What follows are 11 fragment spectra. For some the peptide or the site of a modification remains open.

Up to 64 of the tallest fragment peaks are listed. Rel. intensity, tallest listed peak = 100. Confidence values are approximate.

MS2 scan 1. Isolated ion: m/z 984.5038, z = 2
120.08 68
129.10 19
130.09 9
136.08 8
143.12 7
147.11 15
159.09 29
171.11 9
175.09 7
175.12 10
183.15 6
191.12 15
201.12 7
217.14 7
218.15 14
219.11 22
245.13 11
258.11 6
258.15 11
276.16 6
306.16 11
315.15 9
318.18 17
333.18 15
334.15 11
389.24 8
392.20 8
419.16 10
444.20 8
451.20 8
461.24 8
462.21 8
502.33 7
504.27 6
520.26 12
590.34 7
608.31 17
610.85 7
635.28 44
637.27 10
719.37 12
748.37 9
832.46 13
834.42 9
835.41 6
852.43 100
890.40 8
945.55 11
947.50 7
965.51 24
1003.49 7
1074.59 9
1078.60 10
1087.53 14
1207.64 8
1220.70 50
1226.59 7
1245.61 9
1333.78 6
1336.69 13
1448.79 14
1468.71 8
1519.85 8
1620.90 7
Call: GIFWQEEIIPFFQN[Deamidated]AK (prob. 99%)
Mods: deamidation on N14
Mass error: +5.2 ppm
Share of listed intensity explained: 61%
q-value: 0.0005
Explained peaks: 147.11 is y1, 218.15 is y2, 333.18 is y3, 461.24 is y4, 608.31 is y5, 852.43 is y7, 965.51 is y8, 1078.60 is y9, 1207.64 is y10, 1336.69 is y11, 171.11 is b2, 318.18 is b3, 504.27 is b4, 890.40 is b7, 1003.49 is b8, 129.10 is y1-H2O, 130.09 is y1-NH3, 201.12 is y2-NH3, 835.41 is y7-NH3, 143.12 is a2, 217.14 is PF-CO internal, 245.13 is PF internal, 258.11 is QE internal, 306.16 is FW-CO internal, 315.15 is WQ internal, 334.15 is FW internal, 392.20 is PFF internal, 462.21 is FWQ internal, 520.26 is PFFQ internal, 635.28 is PFFQN[Deamidated] internal, 120.08 is immonium F, 159.09 is immonium W

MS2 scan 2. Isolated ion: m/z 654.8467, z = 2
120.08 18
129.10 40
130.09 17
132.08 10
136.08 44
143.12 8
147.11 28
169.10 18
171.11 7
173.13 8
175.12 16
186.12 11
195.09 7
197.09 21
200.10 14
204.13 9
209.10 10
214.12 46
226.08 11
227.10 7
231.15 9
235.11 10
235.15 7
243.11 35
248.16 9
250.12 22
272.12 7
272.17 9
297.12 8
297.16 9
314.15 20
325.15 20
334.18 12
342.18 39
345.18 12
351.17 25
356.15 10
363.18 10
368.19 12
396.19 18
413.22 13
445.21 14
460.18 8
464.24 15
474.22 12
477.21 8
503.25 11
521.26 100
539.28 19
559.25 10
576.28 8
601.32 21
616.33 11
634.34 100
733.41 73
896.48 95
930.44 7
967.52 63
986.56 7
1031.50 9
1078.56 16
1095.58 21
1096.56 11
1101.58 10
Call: VNQAYVIGTS[Formyl]TK (prob. 80%); or VNQAYVIGT[Formyl]STK (prob. 10%)
Explained peaks, taking the likeliest candidate: 147.11 is y1, 248.16 is y2, 464.24 is y4, 521.26 is y5, 634.34 is y6, 733.41 is y7, 896.48 is y8, 967.52 is y9, 1095.58 is y10, 214.12 is b2, 342.18 is b3, 413.22 is b4, 576.28 is b5, 129.10 is y1-H2O, 130.09 is y1-NH3, 345.18 is y3-H2O, 503.25 is y5-H2O, 616.33 is y6-H2O, 1078.56 is y10-NH3, 539.28 is y10-H2O++, 197.09 is b2-NH3, 325.15 is b3-NH3, 396.19 is b4-NH3, 559.25 is b5-NH3, 186.12 is a2, 143.12 is IG-CO internal, 171.11 is IG internal, 200.10 is QA internal, 235.11 is AY internal, 243.11 is NQ internal, 314.15 is NQA internal, 334.18 is AYV internal, 477.21 is NQAY internal, 136.08 is immonium Y

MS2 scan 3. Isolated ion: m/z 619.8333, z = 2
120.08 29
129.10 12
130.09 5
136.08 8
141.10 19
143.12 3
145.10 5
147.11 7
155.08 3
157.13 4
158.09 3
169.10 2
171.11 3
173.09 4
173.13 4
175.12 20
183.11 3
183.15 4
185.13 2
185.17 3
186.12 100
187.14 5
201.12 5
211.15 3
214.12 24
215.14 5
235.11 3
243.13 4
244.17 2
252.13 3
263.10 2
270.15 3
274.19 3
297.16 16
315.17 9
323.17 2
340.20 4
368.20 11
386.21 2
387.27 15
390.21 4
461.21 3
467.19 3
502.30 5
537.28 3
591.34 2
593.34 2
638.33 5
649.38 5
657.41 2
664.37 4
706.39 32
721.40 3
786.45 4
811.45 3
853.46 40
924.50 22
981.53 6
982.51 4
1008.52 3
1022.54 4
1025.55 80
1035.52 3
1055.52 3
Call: [Carbamidomethyl]-GVTAFGFDLVR (prob. 65%)
Explained peaks: 175.12 is y1, 274.19 is y2, 387.27 is y3, 502.30 is y4, 649.38 is y5, 706.39 is y6, 853.46 is y7, 924.50 is y8, 1025.55 is y9, 214.12 is b2, 315.17 is b3, 386.21 is b4, 158.09 is y1-NH3, 1008.52 is y9-NH3, 297.16 is b3-H2O, 368.20 is b4-H2O, 186.12 is a2, 145.10 is TA-CO internal, 155.08 is TA-H2O internal, 173.09 is TA internal, 173.13 is VT-CO internal, 183.11 is VT-H2O internal, 201.12 is VT internal, 235.11 is FD-CO internal, 263.10 is FD internal, 467.19 is FGFD internal, 120.08 is immonium F

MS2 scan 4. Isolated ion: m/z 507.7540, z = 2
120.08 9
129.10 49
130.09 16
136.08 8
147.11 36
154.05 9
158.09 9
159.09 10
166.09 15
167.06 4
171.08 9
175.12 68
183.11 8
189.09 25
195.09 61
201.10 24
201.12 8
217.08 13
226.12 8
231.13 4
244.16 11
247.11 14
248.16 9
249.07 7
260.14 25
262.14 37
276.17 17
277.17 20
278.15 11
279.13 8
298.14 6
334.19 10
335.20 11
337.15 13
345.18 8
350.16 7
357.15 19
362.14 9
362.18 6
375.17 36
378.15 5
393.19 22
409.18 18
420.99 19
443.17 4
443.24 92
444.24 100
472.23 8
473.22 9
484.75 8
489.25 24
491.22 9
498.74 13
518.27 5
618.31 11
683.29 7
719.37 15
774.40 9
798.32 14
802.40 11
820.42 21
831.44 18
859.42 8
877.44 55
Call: HGTTTGVS[Formyl]AR (prob. 60%); or HGTTT[Formyl]GVSAR (prob. 20%); or HGTT[Formyl]TGVSAR (prob. 5%)
Explained peaks, taking the likeliest candidate: 175.12 is y1, 719.37 is y7, 820.42 is y8, 877.44 is y9, 195.09 is b2, 158.09 is y1-NH3, 802.40 is y8-H2O, 859.42 is y9-H2O

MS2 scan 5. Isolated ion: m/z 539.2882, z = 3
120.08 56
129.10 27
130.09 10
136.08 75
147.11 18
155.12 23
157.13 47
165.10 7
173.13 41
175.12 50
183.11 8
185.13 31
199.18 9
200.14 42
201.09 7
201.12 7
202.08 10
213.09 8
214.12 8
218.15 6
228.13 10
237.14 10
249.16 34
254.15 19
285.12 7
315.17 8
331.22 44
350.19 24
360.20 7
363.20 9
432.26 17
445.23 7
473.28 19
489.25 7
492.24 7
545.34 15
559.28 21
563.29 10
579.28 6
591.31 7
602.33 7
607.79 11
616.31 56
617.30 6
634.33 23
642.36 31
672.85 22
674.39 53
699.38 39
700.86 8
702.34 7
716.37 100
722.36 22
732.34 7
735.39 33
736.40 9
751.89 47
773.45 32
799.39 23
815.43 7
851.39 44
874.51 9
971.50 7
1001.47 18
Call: LASINVENVETN[Deamidated]RR (prob. 95%); or LASINVEN[Deamidated]VETNRR (prob. 5%)
Mods: deamidation on N12
Mass error: +6.3 ppm
Share of listed intensity explained: 34%
Explained peaks, taking the likeliest candidate: 175.12 is y1, 331.22 is y2, 445.23 is y7++, 559.28 is y9++, 616.31 is y10++, 672.85 is y11++, 716.37 is y12++, 751.89 is y13++, 185.13 is b2, 1001.47 is y8-NH3, 607.79 is y10-NH3++, 254.15 is b3-H2O, 157.13 is a2, 315.17 is SIN internal

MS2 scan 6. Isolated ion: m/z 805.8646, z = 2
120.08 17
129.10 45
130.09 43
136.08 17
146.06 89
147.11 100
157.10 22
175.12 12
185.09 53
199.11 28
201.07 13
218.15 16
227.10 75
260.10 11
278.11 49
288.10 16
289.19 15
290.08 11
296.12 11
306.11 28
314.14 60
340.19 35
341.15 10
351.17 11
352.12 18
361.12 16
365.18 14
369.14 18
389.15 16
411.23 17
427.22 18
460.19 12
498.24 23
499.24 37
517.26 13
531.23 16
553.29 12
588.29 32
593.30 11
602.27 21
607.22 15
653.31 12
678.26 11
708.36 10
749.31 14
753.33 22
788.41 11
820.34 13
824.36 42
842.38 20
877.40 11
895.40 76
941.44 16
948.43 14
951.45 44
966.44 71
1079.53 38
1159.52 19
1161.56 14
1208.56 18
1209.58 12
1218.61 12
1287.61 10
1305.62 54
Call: M[Oxidation]EDGPIGGEFEDVAK as its M+1 isotope (prob. 75%)
Explained peaks: 147.11 is y1, 218.15 is y2, 708.36 is y6, 951.45 is y9, 1218.61 is y12, 129.10 is y1-H2O, 130.09 is y1-NH3, 877.40 is y8-NH3, 120.08 is immonium F

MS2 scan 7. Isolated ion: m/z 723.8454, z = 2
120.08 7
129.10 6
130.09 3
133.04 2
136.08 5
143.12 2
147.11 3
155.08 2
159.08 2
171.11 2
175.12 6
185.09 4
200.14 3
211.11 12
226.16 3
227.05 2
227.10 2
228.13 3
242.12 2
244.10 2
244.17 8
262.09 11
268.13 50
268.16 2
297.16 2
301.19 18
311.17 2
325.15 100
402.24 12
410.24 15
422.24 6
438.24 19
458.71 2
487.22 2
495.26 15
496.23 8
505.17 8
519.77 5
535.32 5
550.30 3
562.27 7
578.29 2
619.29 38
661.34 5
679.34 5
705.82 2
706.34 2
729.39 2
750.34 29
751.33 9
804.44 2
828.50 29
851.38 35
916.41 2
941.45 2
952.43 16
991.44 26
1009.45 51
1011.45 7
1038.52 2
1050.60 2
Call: LN[Ammonia-loss]GGLGTTMGC[Carbamidomethyl]TGPK (prob. 70%)
Explained peaks: 147.11 is y1, 244.17 is y2, 301.19 is y3, 402.24 is y4, 562.27 is y5, 619.29 is y6, 750.34 is y7, 851.38 is y8, 952.43 is y9, 1009.45 is y10, 211.11 is b2, 268.13 is b3, 325.15 is b4, 438.24 is b5, 495.26 is b6, 129.10 is y1-H2O, 130.09 is y1-NH3, 226.16 is y2-H2O, 991.44 is y10-H2O, 496.23 is y10-H2O++, 679.34 is b8-H2O, 297.16 is a4, 410.24 is a5, 143.12 is GL-CO internal, 155.08 is GP internal, 159.08 is GT internal, 171.11 is GL internal, 228.13 is GGL internal, 262.09 is C[Carbamidomethyl]T internal, 133.04 is immonium C(cam)

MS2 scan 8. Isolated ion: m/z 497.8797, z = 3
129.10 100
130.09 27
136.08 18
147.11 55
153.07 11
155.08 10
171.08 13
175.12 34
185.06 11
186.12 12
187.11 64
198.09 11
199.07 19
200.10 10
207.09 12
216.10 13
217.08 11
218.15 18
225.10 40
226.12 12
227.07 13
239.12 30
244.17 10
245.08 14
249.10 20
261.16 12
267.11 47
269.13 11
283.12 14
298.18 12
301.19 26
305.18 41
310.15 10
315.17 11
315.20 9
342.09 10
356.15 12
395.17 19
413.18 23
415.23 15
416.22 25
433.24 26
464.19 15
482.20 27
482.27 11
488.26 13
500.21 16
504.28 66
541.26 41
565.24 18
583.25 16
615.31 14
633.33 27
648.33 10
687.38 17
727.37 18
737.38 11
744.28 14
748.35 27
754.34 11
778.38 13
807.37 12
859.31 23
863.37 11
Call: HSTSST[Formyl]DDEAQSAK (prob. 80%)
Explained peaks: 147.11 is y1, 218.15 is y2, 305.18 is y3, 433.24 is y4, 504.28 is y5, 633.33 is y6, 748.35 is y7, 863.37 is y8, 225.10 is b2, 413.18 is b4, 207.09 is b4++, 500.21 is b5, 744.28 is b7, 859.31 is b8, 129.10 is y1-H2O, 130.09 is y1-NH3, 415.23 is y4-H2O, 416.22 is y4-NH3, 615.31 is y6-H2O, 395.17 is b4-H2O, 198.09 is b4-H2O++, 482.20 is b5-H2O

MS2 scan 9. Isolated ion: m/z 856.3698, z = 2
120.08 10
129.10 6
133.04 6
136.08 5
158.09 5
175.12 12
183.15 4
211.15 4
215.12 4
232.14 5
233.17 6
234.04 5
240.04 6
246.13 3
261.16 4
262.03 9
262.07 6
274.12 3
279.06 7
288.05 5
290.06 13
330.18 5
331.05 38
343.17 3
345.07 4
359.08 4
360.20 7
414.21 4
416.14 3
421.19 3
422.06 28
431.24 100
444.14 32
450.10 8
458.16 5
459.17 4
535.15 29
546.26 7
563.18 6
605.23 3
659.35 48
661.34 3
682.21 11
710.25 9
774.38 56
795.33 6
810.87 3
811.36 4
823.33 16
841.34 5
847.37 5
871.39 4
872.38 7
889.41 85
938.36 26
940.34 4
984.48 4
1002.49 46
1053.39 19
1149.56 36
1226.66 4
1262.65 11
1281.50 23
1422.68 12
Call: M[Oxidation]C[Carbamidomethyl]C[Carbamidomethyl]LFIN[Ammonia-loss]DLDAGAGR (prob. 90%)
Mods: oxidation on M1, carbamidomethylation on C2, carbamidomethylation on C3 and ammonia loss on N7
Mass error: +5.0 ppm
Share of listed intensity explained: 49%
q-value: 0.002
Explained peaks: 175.12 is y1, 232.14 is y2, 360.20 is y4, 431.24 is y5, 546.26 is y6, 659.35 is y7, 330.18 is y7++, 774.38 is y8, 871.39 is y9, 984.48 is y10, 841.34 is b6, 938.36 is b7, 1053.39 is b8, 1281.50 is b10, 158.09 is y1-NH3, 215.12 is y2-NH3, 343.17 is y4-NH3, 414.21 is y5-NH3, 290.06 is b2-H2O, 450.10 is b3-H2O, 563.18 is b4-H2O, 710.25 is b5-H2O, 823.33 is b6-H2O, 847.37 is prec-H2O++, 233.17 is LF-CO internal, 246.13 is C[Carbamidomethyl]L-CO internal, 261.16 is LF internal, 274.12 is C[Carbamidomethyl]L internal, 421.19 is C[Carbamidomethyl]LF internal, 120.08 is immonium F, 133.04 is immonium C(cam)

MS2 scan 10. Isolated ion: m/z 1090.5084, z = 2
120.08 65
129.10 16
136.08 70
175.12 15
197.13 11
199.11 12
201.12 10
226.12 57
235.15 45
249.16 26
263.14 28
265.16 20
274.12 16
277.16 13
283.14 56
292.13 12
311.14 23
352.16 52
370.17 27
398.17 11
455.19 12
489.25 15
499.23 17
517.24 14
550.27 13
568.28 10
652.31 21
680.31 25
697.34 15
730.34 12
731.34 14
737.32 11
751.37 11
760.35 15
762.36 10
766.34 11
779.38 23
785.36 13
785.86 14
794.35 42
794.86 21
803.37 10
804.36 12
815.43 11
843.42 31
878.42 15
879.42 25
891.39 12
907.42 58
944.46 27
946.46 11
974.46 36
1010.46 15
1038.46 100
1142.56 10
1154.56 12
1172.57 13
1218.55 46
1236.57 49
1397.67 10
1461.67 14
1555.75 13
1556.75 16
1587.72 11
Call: FSQM[Oxidation]FHLMPTPQGSFYVF (prob. 90%)
Mods: oxidation on M4
Mass error: +5.3 ppm
Share of listed intensity explained: 56%
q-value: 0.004
Explained peaks: 265.16 is y2, 944.46 is y8, 1142.56 is y10, 907.42 is b7, 1038.46 is b8, 1236.57 is b10, 1461.67 is b12, 731.34 is b12++, 803.37 is b14++, 730.34 is b6-CH4SO, 843.42 is b7-CH4SO, 974.46 is b8-CH4SO, 1172.57 is b10-CH4SO, 1218.55 is b10-H2O, 1397.67 is b12-CH4SO, 1587.72 is b14-H2O, 794.86 is b14-NH3++, 879.42 is a7, 274.12 is GSF-H2O internal, 283.14 is PQG internal, 292.13 is GSF internal, 370.17 is PQGS internal, 398.17 is SFY internal, 455.19 is GSFY internal, 517.24 is PQGSF internal, 568.28 is PTPQGS internal, 680.31 is PQGSFY internal, 120.08 is immonium F, 136.08 is immonium Y

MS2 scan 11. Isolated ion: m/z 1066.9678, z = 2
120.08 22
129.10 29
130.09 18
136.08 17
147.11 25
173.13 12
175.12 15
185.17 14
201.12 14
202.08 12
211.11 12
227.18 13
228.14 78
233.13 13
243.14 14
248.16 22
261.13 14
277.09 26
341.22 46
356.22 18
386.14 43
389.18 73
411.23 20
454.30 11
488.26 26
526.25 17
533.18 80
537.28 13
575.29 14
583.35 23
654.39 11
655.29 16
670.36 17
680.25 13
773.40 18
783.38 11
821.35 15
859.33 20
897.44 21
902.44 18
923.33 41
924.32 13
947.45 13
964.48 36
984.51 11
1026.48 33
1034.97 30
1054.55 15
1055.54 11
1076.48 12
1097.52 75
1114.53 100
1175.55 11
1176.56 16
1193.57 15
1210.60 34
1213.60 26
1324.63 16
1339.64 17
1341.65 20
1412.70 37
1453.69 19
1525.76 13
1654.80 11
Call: C[Pyro-carbamidomethyl]IEM[Oxidation]FNEIAENKEDYTK (prob. 70%)
Explained peaks: 147.11 is y1, 248.16 is y2, 411.23 is y3, 526.25 is y4, 655.29 is y5, 783.38 is y6, 897.44 is y7, 1026.48 is y8, 1097.52 is y9, 1210.60 is y10, 1339.64 is y11, 1453.69 is y12, 386.14 is b3, 533.18 is b4, 680.25 is b5, 923.33 is b7, 129.10 is y1-H2O, 130.09 is y1-NH3, 1193.57 is y10-NH3, 859.33 is b7-CH4SO, 1034.97 is prec-CH4SO++, 120.08 is immonium F, 136.08 is immonium Y

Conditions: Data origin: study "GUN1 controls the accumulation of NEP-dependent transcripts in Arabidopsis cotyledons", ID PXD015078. The biological source of the sample is Arabidopsis thaliana. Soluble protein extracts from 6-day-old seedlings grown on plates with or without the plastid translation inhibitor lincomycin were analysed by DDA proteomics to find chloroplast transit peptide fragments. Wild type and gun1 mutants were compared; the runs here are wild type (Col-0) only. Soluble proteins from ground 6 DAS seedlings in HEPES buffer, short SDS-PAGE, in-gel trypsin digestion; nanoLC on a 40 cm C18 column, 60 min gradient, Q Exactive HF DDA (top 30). Protein digestion was performed with trypsin.